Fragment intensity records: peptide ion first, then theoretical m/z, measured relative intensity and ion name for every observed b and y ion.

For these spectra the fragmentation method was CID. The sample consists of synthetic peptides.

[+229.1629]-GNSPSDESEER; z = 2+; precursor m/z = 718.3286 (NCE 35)
<peaks>
- 287.192 Th / 600 "b1"
- 304.162 Th / 2800 "y2"
- 401.235 Th / 900 "b2"
- 474.699 Th / 100 "y8^2"
- 488.267 Th / 2300 "b3"
- 520.236 Th / 3101 "y4"
- 585.319 Th / 200 "b4"
- 649.279 Th / 7700 "y5"
- 672.351 Th / 1100 "b5"
- 764.306 Th / 100 "y6"
- 787.378 Th / 10000 "b6"
- 851.338 Th / 300 "y7"
- 916.421 Th / 3301 "b7"
- 948.391 Th / 1899 "y8"
- 1003.453 Th / 800 "b8"
- 1035.422 Th / 700 "y9"
- 1132.496 Th / 4299 "b9"
- 1149.465 Th / 400 "y10"
- 1261.538 Th / 2700 "b10"
</peaks>

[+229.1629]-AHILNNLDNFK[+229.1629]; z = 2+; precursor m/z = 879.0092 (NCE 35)
<peaks>
- 301.207 Th / 1552 "b1"
- 376.276 Th / 3103 "y1"
- 433.253 Th / 517 "y5^2"
- 438.266 Th / 3965 "b2"
- 490.274 Th / 345 "y6^2"
- 523.344 Th / 2413 "y2"
- 547.296 Th / 345 "y7^2"
- 551.350 Th / 3794 "b3"
- 617.841 Th / 345 "b9^2"
- 637.387 Th / 10000 "y3"
- 660.380 Th / 517 "y9^2"
- 664.434 Th / 2759 "b4"
- 691.375 Th / 517 "b10^2"
- 728.909 Th / 3621 "y10^2"
- 752.414 Th / 1897 "y4"
- 778.477 Th / 2241 "b5"
- 892.520 Th / 1552 "b6"
- 979.541 Th / 2241 "y6"
- 1005.604 Th / 1552 "b7"
- 1093.584 Th / 2932 "y7"
- 1120.631 Th / 7759 "b8"
- 1206.668 Th / 5688 "y8"
- 1234.674 Th / 862 "b9"
- 1319.752 Th / 2241 "y9"
- 1381.743 Th / 1035 "b10"
- 1456.811 Th / 1035 "y10"
</peaks>

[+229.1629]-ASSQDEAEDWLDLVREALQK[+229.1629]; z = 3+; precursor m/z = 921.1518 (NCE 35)
<peaks>
- 301.207 Th / 323 "b1"
- 376.276 Th / 1290 "y1"
- 388.239 Th / 161 "b2"
- 409.253 Th / 161 "y5^2"
- 475.271 Th / 484 "b3"
- 487.303 Th / 161 "y6^2"
- 504.334 Th / 484 "y2"
- 536.837 Th / 323 "y7^2"
- 593.379 Th / 5322 "y8^2"
- 603.330 Th / 323 "b4"
- 617.418 Th / 645 "y3"
- 650.893 Th / 10000 "y9^2"
- 688.456 Th / 806 "y4"
- 707.435 Th / 484 "y10^2"
- 718.357 Th / 3064 "b5"
- 800.475 Th / 5967 "y11^2"
- 817.498 Th / 1774 "y5"
- 847.399 Th / 1451 "b6"
- 857.988 Th / 1290 "y12^2"
- 958.028 Th / 645 "y14^2"
- 972.979 Th / 161 "b15^2"
- 973.599 Th / 645 "y6"
- 1022.549 Th / 3386 "y15^2"
- 1037.500 Th / 968 "b16^2"
- 1047.479 Th / 1129 "b8"
- 1072.668 Th / 806 "y7"
- 1080.063 Th / 1129 "y16^2"
- 1129.561 Th / 484 "b18^2"
- 1144.092 Th / 645 "y17^2"
- 1162.506 Th / 4678 "b9"
- 1185.752 Th / 968 "y8"
- 1187.608 Th / 968 "y18^2"
- 1193.590 Th / 645 "b19^2"
- 1231.124 Th / 2419 "y19^2"
- 1348.585 Th / 323 "b10"
- 1461.670 Th / 161 "b11"
- 1576.696 Th / 1451 "b12"
- 1599.942 Th / 645 "y11"
</peaks>

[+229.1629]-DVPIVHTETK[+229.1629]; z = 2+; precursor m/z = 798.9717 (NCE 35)
<peaks>
- 345.197 Th / 5200 "b1"
- 376.276 Th / 1100 "y1"
- 422.740 Th / 400 "y5^2"
- 444.266 Th / 4199 "b2"
- 445.768 Th / 700 "b6^2"
- 472.274 Th / 300 "y6^2"
- 477.323 Th / 2200 "y2"
- 496.292 Th / 100 "b7^2"
- 528.816 Th / 200 "y7^2"
- 541.318 Th / 600 "b3"
- 560.814 Th / 100 "b8^2"
- 577.343 Th / 1100 "y8^2"
- 606.366 Th / 1600 "y3"
- 626.877 Th / 3701 "y9^2"
- 654.402 Th / 2200 "b4"
- 707.414 Th / 3301 "y4"
- 753.471 Th / 3799 "b5"
- 844.473 Th / 4800 "y5"
- 890.530 Th / 1500 "b6"
- 943.541 Th / 2300 "y6"
- 991.577 Th / 300 "b7"
- 1056.625 Th / 500 "y7"
- 1120.620 Th / 1200 "b8"
- 1153.678 Th / 10000 "y8"
- 1221.668 Th / 300 "b9"
- 1252.746 Th / 2700 "y9"
</peaks>

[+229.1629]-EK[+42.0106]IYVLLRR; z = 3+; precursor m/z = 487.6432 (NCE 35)
<peaks>
- 166.114 Th / 300 "y2^2"
- 175.119 Th / 2900 "y1"
- 222.656 Th / 200 "y3^2"
- 265.163 Th / 800 "b2^2"
- 279.198 Th / 1000 "y4^2"
- 321.705 Th / 600 "b3^2"
- 328.732 Th / 900 "y5^2"
- 331.220 Th / 600 "y2"
- 359.213 Th / 800 "b1"
- 403.237 Th / 1200 "b4^2"
- 410.264 Th / 1200 "y6^2"
- 444.304 Th / 2200 "y3"
- 452.771 Th / 700 "b5^2"
- 466.806 Th / 500 "y7^2"
- 509.313 Th / 100 "b6^2"
- 529.318 Th / 4099 "b2"
- 551.858 Th / 2200 "y8^2"
- 557.388 Th / 2700 "y4"
- 642.402 Th / 7402 "b3"
- 643.905 Th / 10000 "b8^2"
- 656.457 Th / 1300 "y5"
- 805.466 Th / 3601 "b4"
- 819.520 Th / 400 "y6"
- 904.534 Th / 1600 "b5"
- 1017.618 Th / 500 "b6"
- 1130.702 Th / 300 "b7"
</peaks>

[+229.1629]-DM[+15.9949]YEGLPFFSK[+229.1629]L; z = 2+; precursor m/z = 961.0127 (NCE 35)
<peaks>
- 345.197 Th / 2000 "b1"
- 489.360 Th / 900 "y2"
- 492.233 Th / 600 "b2"
- 540.836 Th / 200 "y7^2"
- 569.347 Th / 1400 "y8^2"
- 576.392 Th / 2000 "y3"
- 655.296 Th / 900 "b3"
- 715.400 Th / 1300 "y10^2"
- 723.460 Th / 2200 "y4"
- 784.339 Th / 2100 "b4"
- 788.918 Th / 100 "y11^2"
- 841.360 Th / 3401 "b5"
- 870.529 Th / 1300 "y5"
- 895.465 Th / 10000 "b11^2"
- 954.444 Th / 200 "b6"
- 967.581 Th / 8799 "y6"
- 1080.666 Th / 1500 "y7"
- 1137.687 Th / 3999 "y8"
- 1198.565 Th / 200 "b8"
- 1266.729 Th / 1200 "y9"
- 1345.634 Th / 700 "b9"
- 1429.793 Th / 1200 "y10"
- 1432.666 Th / 200 "b10"
- 1576.828 Th / 1000 "y11"
</peaks>

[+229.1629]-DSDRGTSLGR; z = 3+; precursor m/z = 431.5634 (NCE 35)
<peaks>
- 175.119 Th / 900 "y1"
- 232.140 Th / 700 "y2"
- 267.156 Th / 100 "y5^2"
- 345.224 Th / 4900 "y3"
- 352.182 Th / 2600 "b4^2"
- 373.717 Th / 8301 "y7^2"
- 380.693 Th / 500 "b5^2"
- 474.733 Th / 10000 "b7^2"
- 531.275 Th / 2200 "b8^2"
- 533.304 Th / 1100 "y5"
- 547.256 Th / 6699 "b3"
- 559.786 Th / 5098 "b9^2"
- 590.326 Th / 3601 "y6"
- 703.357 Th / 100 "b4"
</peaks>

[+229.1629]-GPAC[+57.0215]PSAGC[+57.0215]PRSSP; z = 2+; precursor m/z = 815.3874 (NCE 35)
<peaks>
- 287.192 Th / 714 "b1"
- 455.282 Th / 2856 "b3"
- 543.289 Th / 1428 "y5"
- 615.312 Th / 5713 "b4"
- 670.824 Th / 5713 "b11^2"
- 672.295 Th / 2856 "y13^2"
- 703.319 Th / 1428 "y6"
- 714.340 Th / 1428 "b12^2"
- 757.856 Th / 10000 "b13^2"
- 760.341 Th / 2142 "y7"
- 799.397 Th / 2142 "b6"
- 870.434 Th / 2856 "b7"
- 918.410 Th / 714 "y9"
- 927.456 Th / 1428 "b8"
- 1015.463 Th / 8569 "y10"
- 1087.486 Th / 5000 "b9"
- 1175.493 Th / 2142 "y11"
- 1343.583 Th / 2856 "y13"
</peaks>

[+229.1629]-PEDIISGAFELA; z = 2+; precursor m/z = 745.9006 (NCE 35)
<peaks>
- 332.182 Th / 345 "y3"
- 479.250 Th / 2069 "y4"
- 550.287 Th / 690 "y5"
- 571.292 Th / 690 "b3"
- 607.309 Th / 1034 "y6"
- 684.377 Th / 2759 "b4"
- 694.341 Th / 2759 "y7"
- 797.461 Th / 10000 "b5"
- 807.425 Th / 1034 "y8"
- 884.493 Th / 1723 "b6"
- 941.514 Th / 1034 "b7"
- 1012.551 Th / 6549 "b8"
- 1159.620 Th / 1379 "b9"
- 1288.662 Th / 2069 "b10"
</peaks>

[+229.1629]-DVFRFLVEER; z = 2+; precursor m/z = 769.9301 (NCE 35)
<peaks>
- 304.162 Th / 3201 "y2"
- 345.197 Th / 900 "b1"
- 433.204 Th / 100 "y3"
- 444.266 Th / 300 "b2"
- 504.297 Th / 200 "b6^2"
- 532.273 Th / 200 "y4"
- 548.301 Th / 200 "y8^2"
- 553.832 Th / 300 "b7^2"
- 591.334 Th / 300 "b3"
- 597.835 Th / 10000 "y9^2"
- 618.353 Th / 800 "b8^2"
- 645.357 Th / 400 "y5"
- 682.874 Th / 2000 "b9^2"
- 747.435 Th / 1200 "b4"
- 792.425 Th / 1000 "y6"
- 894.503 Th / 100 "b5"
- 948.526 Th / 100 "y7"
- 1007.588 Th / 300 "b6"
- 1095.595 Th / 100 "y8"
- 1106.656 Th / 500 "b7"
- 1194.663 Th / 600 "y9"
- 1235.699 Th / 4700 "b8"
- 1364.741 Th / 2000 "b9"
</peaks>